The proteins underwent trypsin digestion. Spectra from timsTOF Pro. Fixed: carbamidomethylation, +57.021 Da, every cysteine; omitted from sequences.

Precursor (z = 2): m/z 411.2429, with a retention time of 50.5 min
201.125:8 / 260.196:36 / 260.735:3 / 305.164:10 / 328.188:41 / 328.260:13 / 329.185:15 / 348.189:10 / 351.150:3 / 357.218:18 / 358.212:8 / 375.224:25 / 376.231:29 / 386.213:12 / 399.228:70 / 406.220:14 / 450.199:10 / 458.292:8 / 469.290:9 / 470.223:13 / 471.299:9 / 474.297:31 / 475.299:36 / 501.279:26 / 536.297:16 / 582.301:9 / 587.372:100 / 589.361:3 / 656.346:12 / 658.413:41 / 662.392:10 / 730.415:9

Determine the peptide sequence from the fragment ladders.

Precursor m/z = 411.2429, charge = 2+, neutral mass = 820.471 Da.

y ions: C-terminus first, starting mass water plus a proton (19.018):
y2 260.196: +241.178 = a gap that may be K + L/I (this step gives no order)
y3 375.224: +115.028 = D
y4 474.297: +99.073 = V
y5 587.372: +113.075 = L/I
y6 658.413: +71.041 = A
From the last y ion to the whole peptide (MH+): 163.07 = Y

Reading, N- to C-terminus: YALVD[gap 241.178] (unresolved stretches are given as masses). L = Leu or Ile.

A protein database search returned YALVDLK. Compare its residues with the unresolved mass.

LK weighs 241.179, for the gap of 241.178.
Total: 820.469 Da calculated, 820.471 Da from the precursor.

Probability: 99%
Labelled peaks: 260.196: y2+, 328.188: int. LVD, 348.189: b3+, 357.218: y3-H2O+, 375.224: y3+, 474.297: y4+, 587.372: y5+, 658.413: y6+